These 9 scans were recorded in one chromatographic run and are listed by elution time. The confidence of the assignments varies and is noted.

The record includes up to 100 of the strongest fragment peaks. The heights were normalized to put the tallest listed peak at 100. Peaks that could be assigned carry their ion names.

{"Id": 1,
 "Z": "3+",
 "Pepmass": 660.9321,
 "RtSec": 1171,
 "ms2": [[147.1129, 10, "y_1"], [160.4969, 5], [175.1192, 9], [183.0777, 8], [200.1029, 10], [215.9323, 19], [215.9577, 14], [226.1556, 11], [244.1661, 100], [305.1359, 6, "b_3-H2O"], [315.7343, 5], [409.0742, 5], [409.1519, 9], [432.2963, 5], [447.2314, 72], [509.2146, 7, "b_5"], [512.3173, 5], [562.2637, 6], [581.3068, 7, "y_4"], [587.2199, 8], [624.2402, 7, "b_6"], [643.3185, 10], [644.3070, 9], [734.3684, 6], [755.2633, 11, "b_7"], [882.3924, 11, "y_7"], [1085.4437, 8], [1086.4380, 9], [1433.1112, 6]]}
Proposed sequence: NAHEGDMNNDGEDDRYK selected as M+1
How sure: 90%
PTMs: none
Elemental formula: C77H114N26O34S
Explained intensity: 15%

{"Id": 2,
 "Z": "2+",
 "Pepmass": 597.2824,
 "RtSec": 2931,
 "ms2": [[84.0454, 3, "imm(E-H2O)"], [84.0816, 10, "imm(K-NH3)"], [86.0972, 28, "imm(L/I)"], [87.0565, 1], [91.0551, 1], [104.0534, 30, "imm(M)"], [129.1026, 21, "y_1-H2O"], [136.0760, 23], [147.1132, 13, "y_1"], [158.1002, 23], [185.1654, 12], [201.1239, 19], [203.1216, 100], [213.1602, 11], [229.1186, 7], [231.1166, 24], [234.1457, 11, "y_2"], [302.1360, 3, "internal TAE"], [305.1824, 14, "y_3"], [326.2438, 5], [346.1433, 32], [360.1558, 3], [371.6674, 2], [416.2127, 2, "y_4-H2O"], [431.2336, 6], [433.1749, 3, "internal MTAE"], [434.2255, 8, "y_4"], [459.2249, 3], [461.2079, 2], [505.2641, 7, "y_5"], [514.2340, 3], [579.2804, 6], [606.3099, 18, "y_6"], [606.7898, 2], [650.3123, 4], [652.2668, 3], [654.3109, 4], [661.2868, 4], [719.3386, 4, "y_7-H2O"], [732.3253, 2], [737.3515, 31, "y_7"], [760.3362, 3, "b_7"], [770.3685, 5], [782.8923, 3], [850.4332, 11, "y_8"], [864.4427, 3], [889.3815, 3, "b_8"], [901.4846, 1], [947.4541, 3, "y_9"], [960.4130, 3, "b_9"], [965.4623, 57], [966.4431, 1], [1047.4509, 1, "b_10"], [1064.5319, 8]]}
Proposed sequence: M[+15.9949]VD[-18.0106]IMTAEASK
How sure: 30%

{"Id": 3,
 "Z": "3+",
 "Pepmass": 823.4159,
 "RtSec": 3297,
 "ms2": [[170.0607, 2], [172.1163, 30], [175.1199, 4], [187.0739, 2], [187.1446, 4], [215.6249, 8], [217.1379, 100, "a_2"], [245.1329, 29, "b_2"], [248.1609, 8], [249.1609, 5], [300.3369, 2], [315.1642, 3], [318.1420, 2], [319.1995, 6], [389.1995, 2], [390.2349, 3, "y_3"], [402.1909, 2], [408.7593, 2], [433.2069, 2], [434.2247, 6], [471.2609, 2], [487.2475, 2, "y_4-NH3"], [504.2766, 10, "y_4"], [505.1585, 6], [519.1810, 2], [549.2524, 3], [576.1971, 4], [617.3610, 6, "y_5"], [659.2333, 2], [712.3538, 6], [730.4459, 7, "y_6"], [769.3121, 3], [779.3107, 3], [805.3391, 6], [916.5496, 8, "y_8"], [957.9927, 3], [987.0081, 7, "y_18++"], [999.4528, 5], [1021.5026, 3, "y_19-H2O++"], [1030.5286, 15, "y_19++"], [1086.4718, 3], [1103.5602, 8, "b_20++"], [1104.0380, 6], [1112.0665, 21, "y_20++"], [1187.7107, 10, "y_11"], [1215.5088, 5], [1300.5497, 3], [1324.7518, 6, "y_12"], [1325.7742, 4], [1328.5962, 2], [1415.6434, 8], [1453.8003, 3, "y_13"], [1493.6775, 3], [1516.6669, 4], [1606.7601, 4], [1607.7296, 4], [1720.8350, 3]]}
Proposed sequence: MIYSGNNSFEHGTISVIINKDK selected as M+1
How sure: 99%
PTMs: none
Elemental formula: C108H171N29O35S
Explained intensity: 57%

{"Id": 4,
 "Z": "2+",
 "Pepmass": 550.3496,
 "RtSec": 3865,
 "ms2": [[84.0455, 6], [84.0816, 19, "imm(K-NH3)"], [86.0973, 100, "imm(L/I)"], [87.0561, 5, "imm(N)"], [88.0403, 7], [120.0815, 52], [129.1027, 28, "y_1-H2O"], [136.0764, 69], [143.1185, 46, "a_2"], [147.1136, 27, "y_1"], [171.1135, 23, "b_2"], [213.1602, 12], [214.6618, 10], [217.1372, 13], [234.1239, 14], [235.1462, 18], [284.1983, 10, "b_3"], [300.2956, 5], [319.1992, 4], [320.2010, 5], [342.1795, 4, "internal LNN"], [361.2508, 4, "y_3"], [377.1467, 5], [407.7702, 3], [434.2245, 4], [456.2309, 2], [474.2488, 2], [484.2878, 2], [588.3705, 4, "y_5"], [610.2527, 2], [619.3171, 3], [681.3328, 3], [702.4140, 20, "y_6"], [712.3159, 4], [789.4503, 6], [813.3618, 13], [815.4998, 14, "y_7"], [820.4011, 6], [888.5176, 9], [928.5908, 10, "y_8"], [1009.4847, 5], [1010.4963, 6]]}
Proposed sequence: GILLNNLTIK selected as M+1
How sure: 99%
PTMs: none
Elemental formula: C50H91N13O14
Explained intensity: 52%

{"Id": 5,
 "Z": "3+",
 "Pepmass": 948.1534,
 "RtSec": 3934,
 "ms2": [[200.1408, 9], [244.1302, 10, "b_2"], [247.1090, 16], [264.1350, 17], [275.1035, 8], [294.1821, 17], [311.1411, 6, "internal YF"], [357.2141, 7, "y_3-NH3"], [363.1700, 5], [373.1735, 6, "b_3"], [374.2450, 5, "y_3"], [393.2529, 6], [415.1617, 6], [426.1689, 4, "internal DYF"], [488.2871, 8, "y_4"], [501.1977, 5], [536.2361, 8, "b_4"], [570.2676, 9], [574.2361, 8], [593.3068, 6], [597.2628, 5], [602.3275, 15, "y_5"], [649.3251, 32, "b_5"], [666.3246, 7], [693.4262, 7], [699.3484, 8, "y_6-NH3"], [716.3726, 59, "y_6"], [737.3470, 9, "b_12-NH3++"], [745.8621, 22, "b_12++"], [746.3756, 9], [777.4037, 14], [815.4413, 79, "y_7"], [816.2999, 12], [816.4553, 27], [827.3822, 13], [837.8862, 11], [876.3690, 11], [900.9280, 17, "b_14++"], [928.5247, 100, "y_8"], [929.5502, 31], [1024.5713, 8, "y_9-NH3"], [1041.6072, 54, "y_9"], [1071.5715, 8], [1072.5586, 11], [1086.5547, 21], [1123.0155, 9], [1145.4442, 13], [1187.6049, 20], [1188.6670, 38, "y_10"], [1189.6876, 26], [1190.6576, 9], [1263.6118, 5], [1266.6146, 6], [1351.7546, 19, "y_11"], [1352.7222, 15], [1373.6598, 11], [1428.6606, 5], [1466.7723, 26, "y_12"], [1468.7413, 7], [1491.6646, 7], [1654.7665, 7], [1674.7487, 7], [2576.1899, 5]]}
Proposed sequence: KDEYLKENQNIDYFILVNNNQVK selected as M+1
How sure: 99%
PTMs: none
Elemental formula: C127H197N33O41
Explained intensity: 54%

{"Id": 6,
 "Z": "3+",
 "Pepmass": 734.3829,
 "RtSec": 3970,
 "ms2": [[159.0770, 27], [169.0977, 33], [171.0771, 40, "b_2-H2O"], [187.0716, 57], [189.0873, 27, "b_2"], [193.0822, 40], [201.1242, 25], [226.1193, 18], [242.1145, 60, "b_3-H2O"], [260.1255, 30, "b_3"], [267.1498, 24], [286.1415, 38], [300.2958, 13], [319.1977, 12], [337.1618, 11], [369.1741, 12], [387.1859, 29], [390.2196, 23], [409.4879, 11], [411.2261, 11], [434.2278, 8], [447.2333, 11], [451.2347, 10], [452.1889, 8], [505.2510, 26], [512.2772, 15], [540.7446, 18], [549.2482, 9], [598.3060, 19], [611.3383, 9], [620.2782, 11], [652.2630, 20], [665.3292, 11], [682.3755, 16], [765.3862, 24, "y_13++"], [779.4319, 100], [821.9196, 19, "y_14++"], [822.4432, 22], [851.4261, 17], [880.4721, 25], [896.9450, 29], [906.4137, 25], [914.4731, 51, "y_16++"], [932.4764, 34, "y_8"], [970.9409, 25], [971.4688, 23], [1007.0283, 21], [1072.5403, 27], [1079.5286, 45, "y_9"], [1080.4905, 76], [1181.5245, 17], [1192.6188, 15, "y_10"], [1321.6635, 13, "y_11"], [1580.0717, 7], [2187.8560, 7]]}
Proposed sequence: TSAINALAHELFGKENISER selected as M+1
How sure: 90%
PTMs: none
Elemental formula: C95H154N28O32
Explained intensity: 26%

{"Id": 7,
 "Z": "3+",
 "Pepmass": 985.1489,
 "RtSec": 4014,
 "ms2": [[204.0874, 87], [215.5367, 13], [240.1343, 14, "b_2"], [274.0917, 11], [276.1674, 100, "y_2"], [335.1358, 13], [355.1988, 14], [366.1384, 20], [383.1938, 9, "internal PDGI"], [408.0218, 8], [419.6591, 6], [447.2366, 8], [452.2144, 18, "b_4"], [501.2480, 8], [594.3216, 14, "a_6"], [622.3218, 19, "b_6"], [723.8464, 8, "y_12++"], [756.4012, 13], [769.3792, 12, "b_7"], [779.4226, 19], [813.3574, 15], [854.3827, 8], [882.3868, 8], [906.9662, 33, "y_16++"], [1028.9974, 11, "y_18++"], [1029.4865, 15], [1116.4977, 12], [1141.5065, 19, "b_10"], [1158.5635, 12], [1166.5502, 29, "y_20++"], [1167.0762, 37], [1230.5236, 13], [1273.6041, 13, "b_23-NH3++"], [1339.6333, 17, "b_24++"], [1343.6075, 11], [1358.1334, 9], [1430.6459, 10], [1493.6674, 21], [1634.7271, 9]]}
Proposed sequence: Q[-17.0265]KPDGIFQEDGPVIHQEMIGGFRDTR
How sure: 35%

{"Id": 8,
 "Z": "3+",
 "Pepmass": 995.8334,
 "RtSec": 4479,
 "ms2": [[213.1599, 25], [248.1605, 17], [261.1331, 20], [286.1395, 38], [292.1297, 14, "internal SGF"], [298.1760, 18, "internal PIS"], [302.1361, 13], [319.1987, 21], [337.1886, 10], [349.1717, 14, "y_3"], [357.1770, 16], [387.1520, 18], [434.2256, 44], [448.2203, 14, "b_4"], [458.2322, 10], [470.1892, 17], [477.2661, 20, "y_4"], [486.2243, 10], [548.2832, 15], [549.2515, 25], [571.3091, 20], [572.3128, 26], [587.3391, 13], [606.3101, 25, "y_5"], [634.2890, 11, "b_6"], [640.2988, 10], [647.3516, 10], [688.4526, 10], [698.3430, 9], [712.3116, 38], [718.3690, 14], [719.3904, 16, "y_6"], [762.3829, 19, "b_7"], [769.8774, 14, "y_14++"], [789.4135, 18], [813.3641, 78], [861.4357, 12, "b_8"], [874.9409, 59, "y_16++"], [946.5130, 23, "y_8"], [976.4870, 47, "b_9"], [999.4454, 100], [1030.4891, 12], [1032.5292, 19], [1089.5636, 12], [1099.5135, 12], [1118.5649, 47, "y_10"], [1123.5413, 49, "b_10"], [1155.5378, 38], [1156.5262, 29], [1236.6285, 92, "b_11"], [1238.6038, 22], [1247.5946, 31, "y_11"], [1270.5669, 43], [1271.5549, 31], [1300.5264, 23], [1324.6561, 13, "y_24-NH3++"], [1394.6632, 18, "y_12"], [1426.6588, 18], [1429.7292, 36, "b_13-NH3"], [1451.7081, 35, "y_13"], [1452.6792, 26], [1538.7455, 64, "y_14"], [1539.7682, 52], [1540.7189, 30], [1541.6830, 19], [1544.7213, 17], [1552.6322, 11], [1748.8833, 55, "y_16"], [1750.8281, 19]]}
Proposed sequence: VGYQADKVDFIPISGFEGDNLIEKSDK selected as M+1
How sure: 99%
PTMs: none
Elemental formula: C134H206N32O45
Explained intensity: 41%

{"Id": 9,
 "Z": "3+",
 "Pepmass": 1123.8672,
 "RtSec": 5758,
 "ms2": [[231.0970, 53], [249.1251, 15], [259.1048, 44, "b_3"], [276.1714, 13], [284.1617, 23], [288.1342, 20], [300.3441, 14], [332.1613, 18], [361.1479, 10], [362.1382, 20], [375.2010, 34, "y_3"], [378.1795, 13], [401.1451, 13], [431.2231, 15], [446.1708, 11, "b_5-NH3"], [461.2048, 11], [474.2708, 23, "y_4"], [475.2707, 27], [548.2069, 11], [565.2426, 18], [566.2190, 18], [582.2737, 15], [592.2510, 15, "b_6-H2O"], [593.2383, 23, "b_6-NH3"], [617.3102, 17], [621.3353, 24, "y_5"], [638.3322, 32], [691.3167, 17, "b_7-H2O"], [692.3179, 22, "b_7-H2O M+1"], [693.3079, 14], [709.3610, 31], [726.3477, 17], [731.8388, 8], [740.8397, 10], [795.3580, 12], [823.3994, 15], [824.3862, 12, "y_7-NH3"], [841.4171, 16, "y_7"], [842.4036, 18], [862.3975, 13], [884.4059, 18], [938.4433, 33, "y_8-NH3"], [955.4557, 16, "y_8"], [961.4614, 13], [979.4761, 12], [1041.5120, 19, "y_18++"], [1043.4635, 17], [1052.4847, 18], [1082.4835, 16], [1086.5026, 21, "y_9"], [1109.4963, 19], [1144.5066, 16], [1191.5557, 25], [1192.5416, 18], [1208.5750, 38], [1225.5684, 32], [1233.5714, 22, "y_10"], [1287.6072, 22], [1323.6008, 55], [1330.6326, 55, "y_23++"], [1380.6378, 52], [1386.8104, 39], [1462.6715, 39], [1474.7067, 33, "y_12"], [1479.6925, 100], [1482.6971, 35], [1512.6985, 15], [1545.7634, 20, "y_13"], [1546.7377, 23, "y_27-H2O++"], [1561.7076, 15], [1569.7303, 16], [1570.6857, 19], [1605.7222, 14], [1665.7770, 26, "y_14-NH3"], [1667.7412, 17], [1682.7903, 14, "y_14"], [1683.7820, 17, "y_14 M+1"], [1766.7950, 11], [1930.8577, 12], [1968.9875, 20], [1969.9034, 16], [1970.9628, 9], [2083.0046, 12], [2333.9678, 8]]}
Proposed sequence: NSGFGFVSYDNVISAQHAIQFMNGYFVNNK selected as M+1
How sure: 65%
Alternatives: NSGFGFVSYDNVISAQHAIQ[+0.9840]FMNGYFVNNK, probability 20%
The extra dalton could be deamidation or an isotope peak.

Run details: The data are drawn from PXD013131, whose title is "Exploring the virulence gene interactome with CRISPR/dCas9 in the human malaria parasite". The sample comes from Plasmodium falciparum 3D7. Experimental condition: strain: 3D7. The protease here was trypsin. Fragmentation was carried out by HCD, with Q Exactive HF-X as the instrument.